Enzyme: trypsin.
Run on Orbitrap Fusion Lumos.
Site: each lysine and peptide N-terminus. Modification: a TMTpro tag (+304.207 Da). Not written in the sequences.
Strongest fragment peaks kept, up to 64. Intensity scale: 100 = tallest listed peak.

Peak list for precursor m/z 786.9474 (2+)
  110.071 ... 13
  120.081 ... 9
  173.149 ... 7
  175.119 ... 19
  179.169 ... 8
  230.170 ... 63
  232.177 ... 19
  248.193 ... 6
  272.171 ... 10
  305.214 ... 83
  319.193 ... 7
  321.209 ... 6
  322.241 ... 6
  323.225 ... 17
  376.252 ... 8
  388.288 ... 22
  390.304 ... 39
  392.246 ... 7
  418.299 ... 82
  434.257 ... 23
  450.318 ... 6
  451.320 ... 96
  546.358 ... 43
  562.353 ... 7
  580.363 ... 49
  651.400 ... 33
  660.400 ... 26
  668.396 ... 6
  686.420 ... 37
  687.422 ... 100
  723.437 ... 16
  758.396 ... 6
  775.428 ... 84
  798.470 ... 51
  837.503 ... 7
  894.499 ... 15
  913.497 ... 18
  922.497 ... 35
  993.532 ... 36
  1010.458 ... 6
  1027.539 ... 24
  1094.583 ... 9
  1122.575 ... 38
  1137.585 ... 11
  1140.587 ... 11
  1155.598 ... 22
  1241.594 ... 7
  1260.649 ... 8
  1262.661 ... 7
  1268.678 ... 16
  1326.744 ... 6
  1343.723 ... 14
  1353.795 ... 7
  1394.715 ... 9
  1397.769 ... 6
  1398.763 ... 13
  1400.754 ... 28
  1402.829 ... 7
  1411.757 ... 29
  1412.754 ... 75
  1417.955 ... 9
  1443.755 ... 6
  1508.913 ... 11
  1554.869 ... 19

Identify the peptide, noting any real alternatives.
LQNDFAEK
How sure: 0.99

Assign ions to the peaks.
451.320  y1
580.363  y2
651.400  y3
798.470  y4
913.497  y5
1027.539  y6
1155.598  y7
418.299  b1
546.358  b2
660.400  b3
775.428  b4
922.497  b5
993.532  b6
1122.575  b7
562.353  y2-H2O
1137.585  y7-H2O
758.396  b4-NH3
390.304  a1
894.499  a5
1094.583  a7
120.081  F immonium
305.214  whole tag

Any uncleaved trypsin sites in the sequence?
None.